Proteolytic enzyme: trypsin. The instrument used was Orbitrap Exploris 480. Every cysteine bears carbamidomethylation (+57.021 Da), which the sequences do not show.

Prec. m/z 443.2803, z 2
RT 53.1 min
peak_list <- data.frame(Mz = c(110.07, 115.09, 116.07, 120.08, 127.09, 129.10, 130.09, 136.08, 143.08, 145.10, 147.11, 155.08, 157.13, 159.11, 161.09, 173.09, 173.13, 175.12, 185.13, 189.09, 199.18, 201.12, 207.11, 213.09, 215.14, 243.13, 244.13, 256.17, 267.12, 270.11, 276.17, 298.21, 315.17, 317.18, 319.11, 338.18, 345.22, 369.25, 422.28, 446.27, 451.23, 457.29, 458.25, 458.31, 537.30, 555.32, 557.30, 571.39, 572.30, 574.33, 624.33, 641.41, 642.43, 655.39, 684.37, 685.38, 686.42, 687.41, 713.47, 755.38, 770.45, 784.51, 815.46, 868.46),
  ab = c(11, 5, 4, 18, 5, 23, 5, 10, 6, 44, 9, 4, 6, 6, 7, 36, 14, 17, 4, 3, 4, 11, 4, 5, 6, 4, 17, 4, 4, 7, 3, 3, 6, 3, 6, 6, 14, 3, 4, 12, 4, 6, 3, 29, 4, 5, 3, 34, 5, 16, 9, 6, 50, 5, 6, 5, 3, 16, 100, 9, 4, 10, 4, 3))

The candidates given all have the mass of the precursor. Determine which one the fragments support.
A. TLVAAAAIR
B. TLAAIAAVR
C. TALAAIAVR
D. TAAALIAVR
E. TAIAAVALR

Choose D, TAAALIAVR. Matched b and y fragment ions: 3 for A, 4 for B, 6 for C, 10 for D and 5 for E.

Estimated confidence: high, 99%
Annotation:
mz,ion
175.12,y1
345.22,y3
458.31,y4
571.39,y5
642.43,y6
713.47,y7
784.51,y8
173.09,b2
244.13,b3
315.17,b4
155.08,b2-H2O
145.10,a2
115.09,int. AA-CO
143.08,int. AA
157.13,int. AL-CO
185.13,int. AL
256.17,int. AAL
298.21,int. ALI
369.25,int. AALI